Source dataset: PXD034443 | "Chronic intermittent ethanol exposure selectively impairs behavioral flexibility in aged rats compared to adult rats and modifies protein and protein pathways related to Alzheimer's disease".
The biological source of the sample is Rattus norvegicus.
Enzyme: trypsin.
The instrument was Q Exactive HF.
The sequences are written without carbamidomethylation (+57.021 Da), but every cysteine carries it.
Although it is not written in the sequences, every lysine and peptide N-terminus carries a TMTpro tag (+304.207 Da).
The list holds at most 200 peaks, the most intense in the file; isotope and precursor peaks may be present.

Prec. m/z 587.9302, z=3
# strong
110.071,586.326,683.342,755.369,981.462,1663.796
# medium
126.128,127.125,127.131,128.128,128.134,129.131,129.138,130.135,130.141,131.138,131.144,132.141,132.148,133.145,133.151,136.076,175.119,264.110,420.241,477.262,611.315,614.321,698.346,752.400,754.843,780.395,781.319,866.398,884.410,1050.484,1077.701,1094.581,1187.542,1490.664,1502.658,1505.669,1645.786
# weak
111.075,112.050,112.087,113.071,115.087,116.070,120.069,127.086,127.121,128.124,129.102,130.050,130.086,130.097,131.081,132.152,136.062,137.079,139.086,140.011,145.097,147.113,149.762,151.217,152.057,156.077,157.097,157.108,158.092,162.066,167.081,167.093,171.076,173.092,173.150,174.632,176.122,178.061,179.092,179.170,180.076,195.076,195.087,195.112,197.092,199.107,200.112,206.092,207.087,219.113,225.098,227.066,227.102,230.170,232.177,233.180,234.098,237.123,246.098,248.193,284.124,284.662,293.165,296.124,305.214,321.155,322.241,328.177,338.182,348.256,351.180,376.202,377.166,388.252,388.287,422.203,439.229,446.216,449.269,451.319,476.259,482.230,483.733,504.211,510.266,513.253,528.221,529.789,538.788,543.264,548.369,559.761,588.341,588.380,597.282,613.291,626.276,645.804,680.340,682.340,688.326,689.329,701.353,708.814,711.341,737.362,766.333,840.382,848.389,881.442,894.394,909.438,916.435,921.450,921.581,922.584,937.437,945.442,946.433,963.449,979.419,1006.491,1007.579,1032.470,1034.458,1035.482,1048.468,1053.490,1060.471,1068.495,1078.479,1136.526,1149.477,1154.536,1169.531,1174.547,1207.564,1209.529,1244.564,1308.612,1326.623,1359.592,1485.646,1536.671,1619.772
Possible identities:
* DGHS[+79.9663]PEGSTATYR	near certain, 99%
Elemental formula: C64[13C]7H110N19[15N]2O29P; Calculated monoisotopic mass: 1760.7691 Da; Precursor error: -0.2 ppm; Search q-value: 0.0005; From protein: Peroxisomal membrane protein PEX14 (Pex14, Q642G4); Position in protein: 279-291; Species: Rattus norvegicus; Neutral mass: 1760.769 Da; Order not fixed by the main ion series: none
Fragment ions:
y1 175.119
y2 338.182
y3 439.229
y4 510.266
y5 611.315
y6 698.346
y7 755.369
y8 884.410
y9 981.462
b1 420.241
b2 477.262
b3 614.321
b4 781.319
b6++ 504.211
y1-H2O 157.108
y1-NH3 158.092
y2-NH3 321.155
y3-NH3 422.203
y6-H2O 680.340
y7-H2O 737.362
y8-H2O 866.398
y9-H2O 963.449
y9-H2O++ 482.230
y10-H3PO4 1050.484
y11-H3PO4 1187.542
y12-H3PO4 1244.564
b4-H3PO4 683.342
b5-H3PO4 780.395
b6-H3PO4 909.438
b7-H3PO4++ 483.733
b8-H3PO4 1053.490
b9-H3PO4 1154.536
b10-H3PO4++ 613.291
b11-H3PO4 1326.623
a2 449.269
a3 586.326
internal-TA-CO 145.097
internal-GH-CO 167.093
internal-TA 173.092
internal-GH 195.087
internal-PE-CO 199.107
internal-PE 227.102
internal-PEG 284.124
H immonium 110.071
R-NH3 immonium 112.087
Y immonium 136.076
cleaved tag 305.214
reporter 126.128
reporter 127.121
reporter 127.125
reporter 127.131
reporter 128.124
reporter 128.128
reporter 128.134
reporter 129.131
reporter 129.138
reporter 130.135
reporter 130.141
reporter 131.138
reporter 131.144
reporter 132.141
reporter 132.148
reporter 132.152
reporter 133.145
reporter 133.151
H immonium isotope 111.075
Y immonium isotope 137.079
y1 isotope 176.122
internal-PE-CO isotope 200.112